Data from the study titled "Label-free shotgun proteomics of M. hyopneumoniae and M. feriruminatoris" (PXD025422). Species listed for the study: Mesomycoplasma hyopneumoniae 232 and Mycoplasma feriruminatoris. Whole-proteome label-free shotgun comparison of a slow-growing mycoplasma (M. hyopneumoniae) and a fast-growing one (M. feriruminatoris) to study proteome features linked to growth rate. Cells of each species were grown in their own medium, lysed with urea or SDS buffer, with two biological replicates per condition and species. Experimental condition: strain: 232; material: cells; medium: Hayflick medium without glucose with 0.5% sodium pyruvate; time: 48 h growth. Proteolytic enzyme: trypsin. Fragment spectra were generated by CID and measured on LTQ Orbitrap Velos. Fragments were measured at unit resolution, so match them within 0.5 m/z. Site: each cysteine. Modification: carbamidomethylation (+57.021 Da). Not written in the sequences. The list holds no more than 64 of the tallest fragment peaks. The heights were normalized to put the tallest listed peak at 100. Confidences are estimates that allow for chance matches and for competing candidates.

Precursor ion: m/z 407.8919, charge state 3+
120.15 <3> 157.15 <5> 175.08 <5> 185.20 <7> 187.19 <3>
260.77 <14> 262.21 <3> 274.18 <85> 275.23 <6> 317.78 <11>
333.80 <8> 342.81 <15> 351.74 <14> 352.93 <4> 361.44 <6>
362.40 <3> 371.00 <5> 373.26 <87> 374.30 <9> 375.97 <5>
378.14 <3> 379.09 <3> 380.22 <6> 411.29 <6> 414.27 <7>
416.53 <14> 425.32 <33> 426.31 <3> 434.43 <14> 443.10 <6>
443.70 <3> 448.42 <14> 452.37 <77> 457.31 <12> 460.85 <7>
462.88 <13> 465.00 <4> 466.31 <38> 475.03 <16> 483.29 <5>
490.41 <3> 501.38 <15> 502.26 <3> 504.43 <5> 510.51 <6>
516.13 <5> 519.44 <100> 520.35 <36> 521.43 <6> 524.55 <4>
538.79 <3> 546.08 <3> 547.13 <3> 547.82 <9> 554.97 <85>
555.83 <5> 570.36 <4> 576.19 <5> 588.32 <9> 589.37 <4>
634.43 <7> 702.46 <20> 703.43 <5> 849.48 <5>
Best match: KN[Deamidated]GLSSNFVVR
Match confidence: fairly high, 95%
Not ruled out: none found
Chemical formula: C53H88N16O17 | Theoretical neutral mass: 1220.6513 Da | Intensity explained: 53% | Bond coverage: 7 of 10
Peak annotations:
120.15 <3> [imm F] 157.15 <5> [y1-18] 175.08 <5> [y1] 185.20 <7> [n/a] 187.19 <3> [y3^2]
260.77 <14> [y4^2] 262.21 <3> [n/a] 274.18 <85> [y2] 275.23 <6> [n/a] 317.78 <11> [y5^2]
333.80 <8> [n/a] 342.81 <15> [b7-18^2] 351.74 <14> [b7^2] 352.93 <4> [n/a] 361.44 <6> [n/a]
362.40 <3> [n/a] 371.00 <5> [n/a] 373.26 <87> [y3] 374.30 <9> [y3 iso1] 375.97 <5> [n/a]
378.14 <3> [n/a] 379.09 <3> [n/a] 380.22 <6> [n/a] 411.29 <6> [n/a] 414.27 <7> [b4]
416.53 <14> [n/a] 425.32 <33> [b8^2] 426.31 <3> [n/a] 434.43 <14> [n/a] 443.10 <6> [n/a]
443.70 <3> [n/a] 448.42 <14> [n/a] 452.37 <77> [y8-18^2] 457.31 <12> [n/a] 460.85 <7> [n/a]
462.88 <13> [n/a] 465.00 <4> [n/a] 466.31 <38> [n/a] 475.03 <16> [b9^2] 483.29 <5> [b5-18]
490.41 <3> [n/a] 501.38 <15> [b5] 502.26 <3> [b5 iso1] 504.43 <5> [n/a] 510.51 <6> [n/a]
516.13 <5> [n/a] 519.44 <100> [n/a] 520.35 <36> [y4] 521.43 <6> [y4 iso1] 524.55 <4> [n/a]
538.79 <3> [n/a] 546.08 <3> [n/a] 547.13 <3> [n/a] 547.82 <9> [n/a] 554.97 <85> [n/a]
555.83 <5> [n/a] 570.36 <4> [n/a] 576.19 <5> [n/a] 588.32 <9> [b6] 589.37 <4> [b6 iso1]
634.43 <7> [y5] 702.46 <20> [b7] 703.43 <5> [n/a] 849.48 <5> [b8]